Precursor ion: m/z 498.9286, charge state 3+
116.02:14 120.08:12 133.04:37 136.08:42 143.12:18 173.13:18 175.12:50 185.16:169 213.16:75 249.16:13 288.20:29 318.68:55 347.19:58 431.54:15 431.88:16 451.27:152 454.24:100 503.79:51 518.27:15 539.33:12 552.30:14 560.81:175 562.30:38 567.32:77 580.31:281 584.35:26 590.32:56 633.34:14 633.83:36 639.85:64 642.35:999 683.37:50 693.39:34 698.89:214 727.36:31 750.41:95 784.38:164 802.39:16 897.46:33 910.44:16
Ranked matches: {"ESVRLC(cam)GLEYIR": "near certain, 99%"}
Modifications: carbamidomethylation on C6
Chemical formula: C64H107N19O20S
Neutral mass: 1493.764 Da
Order not shown by the fragments: R4-L5
Fragment assignments: 175.12 = y1 +R; 288.20 = y2 +I; 451.27 = y3 +Y; 580.31 = y4 +E; 693.39 = y5 +L; 750.41 = y6 +G; 910.44 = y7 +C(cam); 590.32 = y9^2 +RL; 639.85 = y10^2 +V; 683.37 = y11^2 +S; 802.39 = b7; 562.30 = y4-18; 454.24 = b4-18; 567.32 = b5-18; 727.36 = b6-18; 784.38 = b7-18; 897.46 = b8-18; 133.04 = imm C(cam); 136.08 = imm Y

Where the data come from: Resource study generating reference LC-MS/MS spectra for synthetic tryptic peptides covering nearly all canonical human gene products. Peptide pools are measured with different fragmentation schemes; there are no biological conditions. Sample details: run type: standard. Method used for fragmentation: HCD. Sample: chemically synthesised peptides.